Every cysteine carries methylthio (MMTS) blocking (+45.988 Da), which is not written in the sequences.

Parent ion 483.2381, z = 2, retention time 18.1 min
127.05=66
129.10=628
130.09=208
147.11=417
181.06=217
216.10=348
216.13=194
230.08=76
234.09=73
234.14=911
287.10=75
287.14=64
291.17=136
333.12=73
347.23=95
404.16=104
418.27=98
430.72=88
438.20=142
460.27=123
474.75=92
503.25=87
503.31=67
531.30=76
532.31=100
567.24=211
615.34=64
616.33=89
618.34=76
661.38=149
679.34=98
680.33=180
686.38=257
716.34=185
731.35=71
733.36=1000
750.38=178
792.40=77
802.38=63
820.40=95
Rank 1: SQAM(ox)NALSK
Chance of being right: 0.99
Intensity explained: 66%
Assigned peaks:
127.05=66 <unassigned>
129.10=628 <y1-18>
130.09=208 <y1-17>
147.11=417 <y1>
181.06=217 <unassigned>
216.10=348 <b2>
216.13=194 <y2-18>
230.08=76 <unassigned>
234.09=73 <unassigned>
234.14=911 <y2>
287.10=75 <unassigned>
287.14=64 <b3>
291.17=136 <unassigned>
333.12=73 <int AM(ox)N>
347.23=95 <y3>
404.16=104 <int AM(ox)NA>
418.27=98 <y4>
430.72=88 <y8-18^2>
438.20=142 <unassigned>
460.27=123 <unassigned>
474.75=92 <unassigned>
503.25=87 <unassigned>
503.31=67 <unassigned>
531.30=76 <unassigned>
532.31=100 <y5>
567.24=211 <unassigned>
615.34=64 <unassigned>
616.33=89 <unassigned>
618.34=76 <unassigned>
661.38=149 <unassigned>
679.34=98 <y6>
680.33=180 <unassigned>
686.38=257 <y7-64>
716.34=185 <unassigned>
731.35=71 <unassigned>
733.36=1000 <y7-17>
750.38=178 <y7>
792.40=77 <unassigned>
802.38=63 <unassigned>
820.40=95 <unassigned>
Probably co-isolated: RGFVASDSK (2+), giving b4 460.27, b5 531.30, b6 618.34, b8 820.40

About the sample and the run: This one is from Marchantia polymorpha. Protease: trypsin. Fragmentation was carried out by HCD, with Orbitrap Exploris 480 as the instrument.